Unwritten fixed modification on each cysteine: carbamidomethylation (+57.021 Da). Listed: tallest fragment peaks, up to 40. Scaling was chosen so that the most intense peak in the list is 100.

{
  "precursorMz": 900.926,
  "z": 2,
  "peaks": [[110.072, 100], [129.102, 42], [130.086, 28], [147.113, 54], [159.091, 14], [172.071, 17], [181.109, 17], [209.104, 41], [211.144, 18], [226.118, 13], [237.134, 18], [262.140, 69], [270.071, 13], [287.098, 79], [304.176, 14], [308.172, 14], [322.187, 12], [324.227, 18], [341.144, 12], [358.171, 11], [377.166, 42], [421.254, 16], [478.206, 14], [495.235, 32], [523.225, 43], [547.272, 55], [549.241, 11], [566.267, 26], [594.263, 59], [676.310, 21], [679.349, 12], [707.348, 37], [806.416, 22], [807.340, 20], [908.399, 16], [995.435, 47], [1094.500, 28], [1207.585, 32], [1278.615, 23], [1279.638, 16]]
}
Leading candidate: GNDVHALVSTMEGIDDK
Match probability: 0.99
Other candidates: none close
Elemental formula: C74H121N21O29S
Calculated monoisotopic mass: 1799.8360 Da
Intensity explained: 84%
Backbone bonds with an ion: 12 of 16
Protein's organism: Neurospora crassa
Precursor neutral mass: 1799.837 Da
Residues the ladder does not order: G1-N2, V4-H5, T10-M11, G13-I14
Assignments:
147.113	y1
262.140	y2
377.166	y3
547.272	y5
676.310	y6
908.399	y8
995.435	y9
1094.500	y10
1207.585	y11
1278.615	y12
172.071	b2
287.098	b3
523.225	b5
594.263	b6
707.348	b7
806.416	b8
129.102	y1-H2O
130.086	y1-NH3
270.071	b3-NH3
566.267	a6
679.349	a7
181.109	internal-HA-CO
209.104	internal-HA
237.134	internal-VH
308.172	internal-VHA
322.187	internal-HAL
421.254	internal-VHAL
110.072	imm. H

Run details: The sample was prepared from Neurospora crassa. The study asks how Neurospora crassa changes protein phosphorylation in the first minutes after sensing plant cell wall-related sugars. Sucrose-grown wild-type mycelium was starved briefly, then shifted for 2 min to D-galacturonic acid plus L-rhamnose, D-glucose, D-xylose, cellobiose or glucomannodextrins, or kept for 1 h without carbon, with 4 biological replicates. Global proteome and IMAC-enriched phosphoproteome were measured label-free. Sample conditions: strain: FGSC 2489; genotype: wild type; medium: Vogel's salts, pre-grown on 2% sucrose; treatment: glucomannodextrins; dose: 2 mM; time: 2 minute. Proteins were proteolysed with trypsin. Mass spectrometer: Q Exactive.